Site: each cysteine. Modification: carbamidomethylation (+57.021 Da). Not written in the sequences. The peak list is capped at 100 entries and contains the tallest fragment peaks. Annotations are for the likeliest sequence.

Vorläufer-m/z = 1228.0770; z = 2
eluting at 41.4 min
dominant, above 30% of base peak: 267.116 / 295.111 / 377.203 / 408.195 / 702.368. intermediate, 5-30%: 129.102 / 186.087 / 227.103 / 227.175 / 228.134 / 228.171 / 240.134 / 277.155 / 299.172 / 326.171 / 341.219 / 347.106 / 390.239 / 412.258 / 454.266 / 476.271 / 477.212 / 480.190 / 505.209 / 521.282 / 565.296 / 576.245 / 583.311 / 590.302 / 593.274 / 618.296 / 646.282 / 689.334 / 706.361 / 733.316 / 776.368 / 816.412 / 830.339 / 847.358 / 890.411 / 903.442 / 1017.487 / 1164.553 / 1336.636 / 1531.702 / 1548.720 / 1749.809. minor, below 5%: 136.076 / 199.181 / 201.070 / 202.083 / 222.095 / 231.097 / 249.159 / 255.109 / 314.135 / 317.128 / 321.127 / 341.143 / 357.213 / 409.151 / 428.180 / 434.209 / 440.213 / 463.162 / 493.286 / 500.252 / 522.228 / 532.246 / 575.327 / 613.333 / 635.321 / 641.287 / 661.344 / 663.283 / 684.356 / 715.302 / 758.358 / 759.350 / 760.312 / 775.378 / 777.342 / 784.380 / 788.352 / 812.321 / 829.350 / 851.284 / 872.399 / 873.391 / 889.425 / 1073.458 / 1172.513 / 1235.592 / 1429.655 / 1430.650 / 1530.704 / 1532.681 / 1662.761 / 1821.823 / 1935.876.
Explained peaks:
m/z 377.203: y3
m/z 476.271: y4
m/z 702.368: y6
m/z 816.412: y7
m/z 903.442: y8
m/z 1017.487: y9
m/z 1164.553: y10
m/z 1235.592: y11
m/z 618.296: y11(2+)
m/z 1336.636: y12
m/z 1548.720: y14
m/z 1662.761: y15
m/z 295.111: b2
m/z 408.195: b3
m/z 521.282: b4
m/z 635.321: b5
m/z 706.361: b6
m/z 231.097: y2-H2O
m/z 684.356: y6-H2O
m/z 1530.704: y14-H2O
m/z 1531.702: y14-NH3
m/z 689.334: b6-NH3
m/z 775.378: b7-H2O
m/z 776.368: b7-NH3
m/z 889.425: b8-H2O
m/z 890.411: b8-NH3
m/z 267.116: a2
m/z 493.286: a4
m/z 186.087: internal NA
m/z 199.181: internal IL-CO
m/z 202.083: internal SN
m/z 227.103: internal PE
m/z 227.175: internal IL
m/z 228.134: internal LN
m/z 228.171: internal VK
m/z 249.159: internal YI-CO
m/z 277.155: internal YI
m/z 299.172: internal LNA
m/z 314.135: internal PDT
m/z 326.171: internal PEV
m/z 341.143: internal NPE
m/z 341.219: internal ILN
m/z 357.213: internal EVK
m/z 390.239: internal YIL
m/z 412.258: internal ILNA
m/z 428.180: internal NPDT
m/z 440.213: internal NPEV
m/z 454.266: internal PEVK
m/z 583.311: internal PEVKE
m/z 646.282: internal PDTAFN
m/z 136.076: Imm-Y
Best match: MYILNASNPDTAFNSNPEVKET [99%]
Theoretical neutral mass: 2454.1373 Da; Precursor error: +0.9 ppm; Backbone bonds with an ion: 16 of 21

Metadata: Recorded for this sample: run type: standard. The method of fragmentation was HCD. These are synthetic peptides, not a digest.